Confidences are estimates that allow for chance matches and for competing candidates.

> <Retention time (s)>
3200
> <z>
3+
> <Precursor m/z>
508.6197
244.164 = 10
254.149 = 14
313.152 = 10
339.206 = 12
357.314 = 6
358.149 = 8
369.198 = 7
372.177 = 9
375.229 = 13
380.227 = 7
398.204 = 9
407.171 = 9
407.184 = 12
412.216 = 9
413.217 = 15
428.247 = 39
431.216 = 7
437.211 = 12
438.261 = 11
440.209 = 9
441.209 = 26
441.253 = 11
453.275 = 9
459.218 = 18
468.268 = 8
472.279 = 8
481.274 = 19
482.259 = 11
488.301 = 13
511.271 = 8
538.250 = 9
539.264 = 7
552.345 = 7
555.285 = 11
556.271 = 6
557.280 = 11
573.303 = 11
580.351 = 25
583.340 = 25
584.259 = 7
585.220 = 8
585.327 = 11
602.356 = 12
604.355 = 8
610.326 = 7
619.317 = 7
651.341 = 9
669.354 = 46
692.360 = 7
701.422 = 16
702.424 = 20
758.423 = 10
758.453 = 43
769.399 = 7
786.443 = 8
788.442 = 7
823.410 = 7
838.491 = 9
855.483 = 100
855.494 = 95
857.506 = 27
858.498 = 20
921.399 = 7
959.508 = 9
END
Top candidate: DKAGSPLPGVNIVEK, probability 99%
Modified residues: none
Formula: C67H114N18O22
Mass error: +1.2 ppm
Measured neutral mass: 1522.837 Da
Residues whose order the peaks leave open: D1-S5, V13-K15
Labelled peaks: y3+ 375.23, y4+ 488.30, y5+ 602.36, y6+ 701.42, y7+ 758.45, y8+ 855.49, y8++ 428.25, b5+ 459.22, b6+ 556.27, b7+ 669.35, b9++ 412.22, y5-NH3+ 585.33, b5-H2O+ 441.21, b7-H2O+ 651.34, PGV internal 254.15, AGSP internal 313.15, PGVNI internal 481.27

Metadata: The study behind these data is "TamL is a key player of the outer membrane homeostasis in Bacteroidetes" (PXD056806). Organism(s): Flavobacterium johnsoniae. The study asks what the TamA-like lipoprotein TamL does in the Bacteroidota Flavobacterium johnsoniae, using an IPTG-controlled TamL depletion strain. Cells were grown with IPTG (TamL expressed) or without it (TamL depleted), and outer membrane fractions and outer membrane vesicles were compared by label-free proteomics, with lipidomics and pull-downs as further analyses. Sample details: medium: CYE medium. Digest: trypsin. MS instrument: timsTOF Pro.